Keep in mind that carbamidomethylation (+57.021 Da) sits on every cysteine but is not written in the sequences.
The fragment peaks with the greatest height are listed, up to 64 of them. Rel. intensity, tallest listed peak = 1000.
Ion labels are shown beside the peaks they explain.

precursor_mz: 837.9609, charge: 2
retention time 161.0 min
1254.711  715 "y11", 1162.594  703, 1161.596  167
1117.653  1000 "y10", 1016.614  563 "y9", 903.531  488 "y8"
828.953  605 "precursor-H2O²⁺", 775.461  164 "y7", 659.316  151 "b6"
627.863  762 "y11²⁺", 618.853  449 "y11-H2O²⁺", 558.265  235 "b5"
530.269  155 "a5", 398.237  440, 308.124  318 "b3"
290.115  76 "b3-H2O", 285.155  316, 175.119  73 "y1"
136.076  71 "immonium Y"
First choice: GYSIHTLQTTVLSVR
Confidence in the match: 99%
PTMs: none | Theoretical neutral mass: 1673.9101 Da | Precursor error: -1.7 ppm | Cleavages seen: 7 of 14 | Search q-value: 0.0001 | From protein: NAD-specific glutamate dehydrogenase (gdhB, Q88L55) | Location: 118-132 | Protein's organism: Pseudomonas putida | Neutral mass: 1673.907 Da | Stretches of unproven order: G1-S3, T9-V14

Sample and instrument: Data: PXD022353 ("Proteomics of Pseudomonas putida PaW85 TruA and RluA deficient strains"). The sample analysed here came from Pseudomonas putida KT2440. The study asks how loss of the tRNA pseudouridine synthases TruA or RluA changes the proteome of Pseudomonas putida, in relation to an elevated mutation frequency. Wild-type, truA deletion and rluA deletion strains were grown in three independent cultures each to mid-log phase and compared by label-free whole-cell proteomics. Experimental condition: strain: PaW85 (KT2440 isogenic); material: whole cells; genotype: truA deletion; medium: M9 glucose + casamino acids; time: mid-log phase. For digestion, trypsin was used. The instrument in this experiment was LTQ Orbitrap XL.